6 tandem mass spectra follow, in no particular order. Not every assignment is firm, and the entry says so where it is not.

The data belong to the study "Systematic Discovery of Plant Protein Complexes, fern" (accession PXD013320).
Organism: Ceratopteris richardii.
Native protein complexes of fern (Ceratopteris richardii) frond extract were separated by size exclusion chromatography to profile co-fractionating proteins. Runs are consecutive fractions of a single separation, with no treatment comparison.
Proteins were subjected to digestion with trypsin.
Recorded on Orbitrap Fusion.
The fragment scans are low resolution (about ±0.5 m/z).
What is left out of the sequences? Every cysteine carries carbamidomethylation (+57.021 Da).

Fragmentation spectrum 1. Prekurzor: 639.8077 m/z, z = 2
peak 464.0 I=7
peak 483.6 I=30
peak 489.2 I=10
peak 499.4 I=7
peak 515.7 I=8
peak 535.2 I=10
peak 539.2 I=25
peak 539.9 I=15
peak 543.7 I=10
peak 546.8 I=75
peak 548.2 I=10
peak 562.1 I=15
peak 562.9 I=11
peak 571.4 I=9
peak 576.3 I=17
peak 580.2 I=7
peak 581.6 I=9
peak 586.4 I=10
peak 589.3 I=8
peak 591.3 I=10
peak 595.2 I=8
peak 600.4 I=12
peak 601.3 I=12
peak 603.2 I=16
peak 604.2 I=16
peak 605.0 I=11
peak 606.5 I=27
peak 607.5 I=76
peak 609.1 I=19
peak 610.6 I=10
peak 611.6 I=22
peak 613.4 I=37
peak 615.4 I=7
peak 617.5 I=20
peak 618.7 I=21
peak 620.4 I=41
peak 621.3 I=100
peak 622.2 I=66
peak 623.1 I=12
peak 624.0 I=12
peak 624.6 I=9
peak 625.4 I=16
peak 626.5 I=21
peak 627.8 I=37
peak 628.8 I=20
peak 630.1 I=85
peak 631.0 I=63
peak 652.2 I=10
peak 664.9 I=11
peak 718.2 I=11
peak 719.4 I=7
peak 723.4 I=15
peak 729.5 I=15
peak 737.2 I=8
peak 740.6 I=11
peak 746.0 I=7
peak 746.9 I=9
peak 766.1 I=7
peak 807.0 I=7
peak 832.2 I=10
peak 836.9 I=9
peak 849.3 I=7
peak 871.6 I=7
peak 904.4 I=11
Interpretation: ADPSNAALYSNR
Estimated probability: 30%
Peaks accounted for:
ion	m/z
y(4) or b(6)-NH3	539.2
y(10)++	546.8
y(5)	652.2
y(6)	723.4

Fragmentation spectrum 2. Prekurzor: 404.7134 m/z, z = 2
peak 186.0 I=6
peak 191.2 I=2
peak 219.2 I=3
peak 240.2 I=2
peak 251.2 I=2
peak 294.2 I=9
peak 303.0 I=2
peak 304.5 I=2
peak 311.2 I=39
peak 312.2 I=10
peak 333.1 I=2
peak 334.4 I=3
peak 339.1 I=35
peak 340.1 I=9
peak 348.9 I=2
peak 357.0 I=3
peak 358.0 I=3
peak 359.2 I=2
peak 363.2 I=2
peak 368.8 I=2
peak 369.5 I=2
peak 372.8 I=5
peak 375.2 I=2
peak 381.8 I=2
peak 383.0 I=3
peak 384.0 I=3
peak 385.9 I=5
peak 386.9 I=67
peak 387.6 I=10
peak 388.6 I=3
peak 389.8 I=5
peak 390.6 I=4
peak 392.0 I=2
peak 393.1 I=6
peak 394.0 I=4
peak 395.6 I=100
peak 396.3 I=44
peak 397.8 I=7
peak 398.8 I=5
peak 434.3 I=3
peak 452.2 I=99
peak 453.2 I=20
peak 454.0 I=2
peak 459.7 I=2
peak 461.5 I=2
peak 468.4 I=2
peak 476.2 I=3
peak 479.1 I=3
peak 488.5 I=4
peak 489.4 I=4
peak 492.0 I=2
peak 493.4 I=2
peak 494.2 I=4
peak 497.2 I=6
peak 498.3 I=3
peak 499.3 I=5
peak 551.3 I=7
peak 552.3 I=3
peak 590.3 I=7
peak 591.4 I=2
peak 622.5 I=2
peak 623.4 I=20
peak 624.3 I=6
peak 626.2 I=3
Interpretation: EGAVGTFK
Estimated probability: 80%
Peaks accounted for:
ion	m/z
y(2)	294.2
b(4)-H2O	339.1
parent-H2O++	395.6
y(4)-H2O	434.3
y(4)	452.2
y(4) isotope	453.2
b(6)-H2O	497.2
b(6)-H2O isotope	498.3
y(5)	551.3
y(5) isotope	552.3

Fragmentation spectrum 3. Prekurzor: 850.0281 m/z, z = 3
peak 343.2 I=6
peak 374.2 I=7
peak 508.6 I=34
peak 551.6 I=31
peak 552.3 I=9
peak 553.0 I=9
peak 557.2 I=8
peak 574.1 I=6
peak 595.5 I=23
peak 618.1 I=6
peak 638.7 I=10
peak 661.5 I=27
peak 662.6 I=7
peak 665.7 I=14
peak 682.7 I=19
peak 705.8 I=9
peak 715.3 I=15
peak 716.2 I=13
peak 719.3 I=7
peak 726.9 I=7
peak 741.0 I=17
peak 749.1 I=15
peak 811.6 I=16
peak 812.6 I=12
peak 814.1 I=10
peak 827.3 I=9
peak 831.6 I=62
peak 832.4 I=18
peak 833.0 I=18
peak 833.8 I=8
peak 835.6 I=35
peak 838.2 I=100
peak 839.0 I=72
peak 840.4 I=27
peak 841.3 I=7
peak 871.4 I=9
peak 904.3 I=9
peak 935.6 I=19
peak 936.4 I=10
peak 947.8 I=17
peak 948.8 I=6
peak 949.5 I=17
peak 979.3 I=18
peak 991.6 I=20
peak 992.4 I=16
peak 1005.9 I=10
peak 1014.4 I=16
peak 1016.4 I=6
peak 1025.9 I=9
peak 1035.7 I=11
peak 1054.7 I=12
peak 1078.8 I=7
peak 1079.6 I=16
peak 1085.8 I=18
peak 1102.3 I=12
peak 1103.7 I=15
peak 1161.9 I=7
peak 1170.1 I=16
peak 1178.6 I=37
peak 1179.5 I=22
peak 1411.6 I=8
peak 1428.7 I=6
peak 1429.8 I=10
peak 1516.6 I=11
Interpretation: unknown

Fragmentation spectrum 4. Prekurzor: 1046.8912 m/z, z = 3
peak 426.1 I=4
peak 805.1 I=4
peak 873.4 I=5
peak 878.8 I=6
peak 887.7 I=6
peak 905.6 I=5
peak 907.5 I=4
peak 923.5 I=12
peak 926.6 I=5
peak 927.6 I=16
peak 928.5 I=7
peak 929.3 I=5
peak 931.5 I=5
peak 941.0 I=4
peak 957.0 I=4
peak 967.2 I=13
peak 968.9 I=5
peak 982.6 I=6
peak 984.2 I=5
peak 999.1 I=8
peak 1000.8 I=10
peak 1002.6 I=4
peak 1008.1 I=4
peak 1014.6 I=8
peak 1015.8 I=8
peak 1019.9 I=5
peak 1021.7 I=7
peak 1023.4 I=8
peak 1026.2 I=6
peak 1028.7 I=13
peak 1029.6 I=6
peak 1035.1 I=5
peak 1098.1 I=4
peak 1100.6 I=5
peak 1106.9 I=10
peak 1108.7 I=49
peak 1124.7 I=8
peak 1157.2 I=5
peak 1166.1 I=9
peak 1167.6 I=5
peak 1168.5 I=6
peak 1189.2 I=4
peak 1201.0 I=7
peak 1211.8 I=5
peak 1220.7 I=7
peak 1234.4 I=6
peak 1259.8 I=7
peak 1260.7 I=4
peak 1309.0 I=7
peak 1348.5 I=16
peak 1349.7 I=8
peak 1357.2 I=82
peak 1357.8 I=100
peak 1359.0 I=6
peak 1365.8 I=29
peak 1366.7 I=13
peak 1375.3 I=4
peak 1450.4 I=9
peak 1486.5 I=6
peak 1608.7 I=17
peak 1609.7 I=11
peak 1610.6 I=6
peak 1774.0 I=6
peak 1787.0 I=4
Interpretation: APAWPVSVDGPRPQTTIPVEIPQGPSTVNK
Estimated probability: 60%
Peaks accounted for:
ion	m/z
b(4)	426.1
b(17)++	887.7
b(9)	923.5
y(9)	927.6
y(9) isotope	928.5
y(27)+++	967.2
b(21)++	1106.9
y(21)++	1108.7
y(22)++	1166.1
y(25)++	1309.0
y(26)-H2O++	1348.5
y(26)++	1357.2
y(13)	1365.8
y(13) isotope	1366.7
y(27)++	1450.4
b(17)	1774.0

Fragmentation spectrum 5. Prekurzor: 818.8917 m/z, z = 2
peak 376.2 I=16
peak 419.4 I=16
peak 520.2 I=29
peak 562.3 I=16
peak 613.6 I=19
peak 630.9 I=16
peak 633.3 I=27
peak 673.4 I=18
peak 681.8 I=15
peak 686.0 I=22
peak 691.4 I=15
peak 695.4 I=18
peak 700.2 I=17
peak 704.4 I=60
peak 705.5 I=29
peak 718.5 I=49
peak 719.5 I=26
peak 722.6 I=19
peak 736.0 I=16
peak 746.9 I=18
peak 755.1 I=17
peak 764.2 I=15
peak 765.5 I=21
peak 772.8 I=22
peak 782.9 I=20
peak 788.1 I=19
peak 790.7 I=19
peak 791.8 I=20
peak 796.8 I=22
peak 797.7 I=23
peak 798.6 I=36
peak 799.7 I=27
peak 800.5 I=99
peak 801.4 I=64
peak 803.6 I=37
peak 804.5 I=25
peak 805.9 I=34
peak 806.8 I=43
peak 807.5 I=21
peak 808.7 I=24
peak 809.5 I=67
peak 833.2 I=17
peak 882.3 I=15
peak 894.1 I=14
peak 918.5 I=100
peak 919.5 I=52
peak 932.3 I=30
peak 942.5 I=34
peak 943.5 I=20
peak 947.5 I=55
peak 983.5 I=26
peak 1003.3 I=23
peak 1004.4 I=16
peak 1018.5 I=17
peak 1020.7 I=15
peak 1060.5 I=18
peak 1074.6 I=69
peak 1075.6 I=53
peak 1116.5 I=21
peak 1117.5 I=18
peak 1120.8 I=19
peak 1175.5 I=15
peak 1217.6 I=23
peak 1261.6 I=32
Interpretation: no peptide assigned

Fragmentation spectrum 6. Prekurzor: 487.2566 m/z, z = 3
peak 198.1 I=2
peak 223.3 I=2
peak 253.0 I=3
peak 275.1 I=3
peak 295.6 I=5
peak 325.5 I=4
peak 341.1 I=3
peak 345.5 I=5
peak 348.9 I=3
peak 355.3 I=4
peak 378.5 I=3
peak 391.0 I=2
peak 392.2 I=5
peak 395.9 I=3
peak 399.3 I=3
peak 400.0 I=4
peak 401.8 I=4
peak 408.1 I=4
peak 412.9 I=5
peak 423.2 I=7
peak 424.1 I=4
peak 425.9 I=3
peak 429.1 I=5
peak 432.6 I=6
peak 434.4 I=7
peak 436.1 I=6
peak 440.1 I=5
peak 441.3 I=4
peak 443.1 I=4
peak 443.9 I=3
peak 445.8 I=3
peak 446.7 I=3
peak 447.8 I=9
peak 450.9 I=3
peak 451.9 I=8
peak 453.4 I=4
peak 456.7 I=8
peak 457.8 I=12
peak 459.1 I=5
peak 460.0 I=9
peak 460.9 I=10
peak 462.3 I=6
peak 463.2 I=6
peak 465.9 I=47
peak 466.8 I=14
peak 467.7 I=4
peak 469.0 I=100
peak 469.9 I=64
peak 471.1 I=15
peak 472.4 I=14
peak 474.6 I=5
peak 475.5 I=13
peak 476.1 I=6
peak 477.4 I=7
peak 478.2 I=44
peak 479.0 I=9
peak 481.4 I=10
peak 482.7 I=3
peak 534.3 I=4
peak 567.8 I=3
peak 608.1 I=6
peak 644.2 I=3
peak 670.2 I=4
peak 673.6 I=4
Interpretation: unidentified